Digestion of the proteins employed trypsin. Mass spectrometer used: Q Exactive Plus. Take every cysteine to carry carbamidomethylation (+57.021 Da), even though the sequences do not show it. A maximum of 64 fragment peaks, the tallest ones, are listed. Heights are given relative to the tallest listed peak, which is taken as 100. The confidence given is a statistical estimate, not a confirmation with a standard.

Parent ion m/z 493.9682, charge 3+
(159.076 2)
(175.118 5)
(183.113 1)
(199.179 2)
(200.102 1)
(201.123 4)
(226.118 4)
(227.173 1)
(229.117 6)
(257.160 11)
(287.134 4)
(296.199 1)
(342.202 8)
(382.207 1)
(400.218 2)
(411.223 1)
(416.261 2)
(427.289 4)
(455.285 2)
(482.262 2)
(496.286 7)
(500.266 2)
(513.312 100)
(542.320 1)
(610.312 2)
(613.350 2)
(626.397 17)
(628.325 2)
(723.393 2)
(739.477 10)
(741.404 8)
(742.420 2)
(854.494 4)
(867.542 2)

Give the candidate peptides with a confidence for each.
LDLISAQLLPQIR
Confidence: secure

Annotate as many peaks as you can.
{"175.12": "y1", "416.26": "y3", "513.31": "y4", "257.16": "y4^2+", "626.40": "y5", "739.48": "y6", "867.54": "y7", "229.12": "b2", "342.20": "b3", "455.29": "b4", "542.32": "b5", "613.35": "b6", "854.49": "b8", "496.29": "y4-17", "201.12": "a2", "427.29": "a4", "159.08": "internal SA", "199.18": "internal LI-28", "200.10": "internal AQ", "226.12": "internal PQ", "227.17": "internal LI", "287.13": "internal SAQ", "400.22": "internal ISAQ"}

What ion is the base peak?
m/z 513.312 is y4: the last 4 residues (PQIR), charge 1+.

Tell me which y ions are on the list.
y1, y3, y4, y5, y6 and y7.

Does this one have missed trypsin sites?
None.